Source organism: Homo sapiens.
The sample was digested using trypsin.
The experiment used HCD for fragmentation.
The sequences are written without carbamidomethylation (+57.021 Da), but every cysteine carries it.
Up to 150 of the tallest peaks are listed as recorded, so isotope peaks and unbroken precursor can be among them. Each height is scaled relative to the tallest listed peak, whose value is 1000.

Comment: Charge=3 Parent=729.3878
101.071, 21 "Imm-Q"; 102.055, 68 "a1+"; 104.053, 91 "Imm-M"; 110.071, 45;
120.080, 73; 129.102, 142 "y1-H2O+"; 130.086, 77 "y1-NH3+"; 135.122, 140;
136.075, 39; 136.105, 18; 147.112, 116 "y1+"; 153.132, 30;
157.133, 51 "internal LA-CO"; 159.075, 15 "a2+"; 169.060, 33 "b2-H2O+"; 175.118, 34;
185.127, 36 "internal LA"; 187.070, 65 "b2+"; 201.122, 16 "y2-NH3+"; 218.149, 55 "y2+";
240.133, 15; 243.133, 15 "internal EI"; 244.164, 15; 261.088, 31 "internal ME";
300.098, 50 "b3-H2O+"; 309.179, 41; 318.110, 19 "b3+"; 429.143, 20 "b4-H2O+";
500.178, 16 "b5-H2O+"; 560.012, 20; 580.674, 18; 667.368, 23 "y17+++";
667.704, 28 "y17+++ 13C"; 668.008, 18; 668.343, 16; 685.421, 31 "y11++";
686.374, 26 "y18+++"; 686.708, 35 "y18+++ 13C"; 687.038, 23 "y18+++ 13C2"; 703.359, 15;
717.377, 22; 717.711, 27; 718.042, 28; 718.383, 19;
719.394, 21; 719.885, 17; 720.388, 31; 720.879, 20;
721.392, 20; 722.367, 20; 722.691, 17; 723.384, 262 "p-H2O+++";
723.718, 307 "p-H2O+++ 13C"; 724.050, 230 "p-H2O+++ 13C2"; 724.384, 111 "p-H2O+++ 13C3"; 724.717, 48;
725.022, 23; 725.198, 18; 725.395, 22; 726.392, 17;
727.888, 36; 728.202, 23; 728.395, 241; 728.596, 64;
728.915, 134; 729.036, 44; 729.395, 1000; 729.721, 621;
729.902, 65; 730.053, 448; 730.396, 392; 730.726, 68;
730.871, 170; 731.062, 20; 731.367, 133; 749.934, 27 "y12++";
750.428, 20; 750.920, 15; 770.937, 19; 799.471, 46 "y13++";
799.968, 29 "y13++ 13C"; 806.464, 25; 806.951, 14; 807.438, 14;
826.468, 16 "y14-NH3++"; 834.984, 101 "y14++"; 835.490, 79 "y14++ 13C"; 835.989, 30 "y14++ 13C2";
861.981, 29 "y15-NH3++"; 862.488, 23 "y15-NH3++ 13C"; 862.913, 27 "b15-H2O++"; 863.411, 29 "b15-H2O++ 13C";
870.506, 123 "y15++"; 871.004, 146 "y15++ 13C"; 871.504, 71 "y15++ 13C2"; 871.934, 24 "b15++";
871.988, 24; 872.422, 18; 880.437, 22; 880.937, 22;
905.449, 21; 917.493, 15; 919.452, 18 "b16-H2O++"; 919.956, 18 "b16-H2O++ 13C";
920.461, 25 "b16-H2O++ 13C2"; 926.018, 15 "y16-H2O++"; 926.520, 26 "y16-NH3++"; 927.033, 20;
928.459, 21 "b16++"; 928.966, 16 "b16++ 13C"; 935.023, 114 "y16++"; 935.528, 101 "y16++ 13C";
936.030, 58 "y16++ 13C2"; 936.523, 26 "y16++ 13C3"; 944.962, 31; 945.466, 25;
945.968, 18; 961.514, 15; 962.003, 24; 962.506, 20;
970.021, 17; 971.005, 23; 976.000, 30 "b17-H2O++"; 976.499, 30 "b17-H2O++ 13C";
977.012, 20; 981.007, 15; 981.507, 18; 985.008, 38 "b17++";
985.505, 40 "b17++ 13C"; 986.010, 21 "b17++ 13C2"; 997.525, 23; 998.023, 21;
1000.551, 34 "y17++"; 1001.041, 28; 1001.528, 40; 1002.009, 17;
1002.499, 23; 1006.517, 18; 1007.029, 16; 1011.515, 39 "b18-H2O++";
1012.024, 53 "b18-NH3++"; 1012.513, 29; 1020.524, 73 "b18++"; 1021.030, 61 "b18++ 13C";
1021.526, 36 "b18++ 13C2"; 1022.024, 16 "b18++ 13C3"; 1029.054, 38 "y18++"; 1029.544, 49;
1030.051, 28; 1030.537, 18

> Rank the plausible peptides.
{"EGMEAAVEKQRVREEILAK": "confident, 99%"}